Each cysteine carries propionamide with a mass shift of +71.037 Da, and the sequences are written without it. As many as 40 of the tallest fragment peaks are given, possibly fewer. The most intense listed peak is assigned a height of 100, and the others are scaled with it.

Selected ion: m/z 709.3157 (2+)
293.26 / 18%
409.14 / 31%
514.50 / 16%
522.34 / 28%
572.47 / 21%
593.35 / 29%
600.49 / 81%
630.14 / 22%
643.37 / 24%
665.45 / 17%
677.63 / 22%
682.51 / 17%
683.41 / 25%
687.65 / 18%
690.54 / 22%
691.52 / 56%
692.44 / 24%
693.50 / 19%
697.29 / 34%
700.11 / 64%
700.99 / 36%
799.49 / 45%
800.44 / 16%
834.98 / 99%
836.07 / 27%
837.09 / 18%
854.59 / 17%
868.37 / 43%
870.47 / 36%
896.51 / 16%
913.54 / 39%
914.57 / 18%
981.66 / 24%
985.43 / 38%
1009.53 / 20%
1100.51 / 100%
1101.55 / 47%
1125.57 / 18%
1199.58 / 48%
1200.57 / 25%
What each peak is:
409.14	y3 +M[Oxidation]DK
522.34	y4 +L
593.35	y5 +A
870.47	y7 +YN
985.43	y8 +D
1100.51	y9 +D
1199.58	y10 +V
600.49	y10(2+)
896.51	b8
1009.53	b9 +L
700.11	prec-H2O(2+)
1101.55	y9+i
1200.57	y10+i
Rank 1: AFVDDYNALM[Oxidation]DK (0.99)
Mods: oxidation on M10
Elemental formula: C62H92N14O22S
Theoretical neutral mass: 1416.6231 Da
Explained intensity: 43%
Cleavages seen: 7 of 11
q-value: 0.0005
Residues whose order the peaks leave open: A1-F2, Y6-N7, M10-K12

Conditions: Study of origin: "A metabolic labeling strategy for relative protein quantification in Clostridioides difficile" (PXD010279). This sample is of Clostridioides difficile 630 origin. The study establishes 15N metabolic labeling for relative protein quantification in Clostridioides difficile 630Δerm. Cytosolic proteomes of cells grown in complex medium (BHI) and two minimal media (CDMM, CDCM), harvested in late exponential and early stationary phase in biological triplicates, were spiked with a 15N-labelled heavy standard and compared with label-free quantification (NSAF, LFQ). Sample details: strain: 630Δerm; material: cells; extract: cytosolic protein fraction; medium: brain heart infusion (BHI) complex medium; time: late exponential phase; internal standard: 15N-labelled cells grown on 15N-CDCM. Cleaved with trypsin. Acquired on LTQ Orbitrap Velos with CID. Fragments were measured at unit resolution, so match them within 0.5 m/z.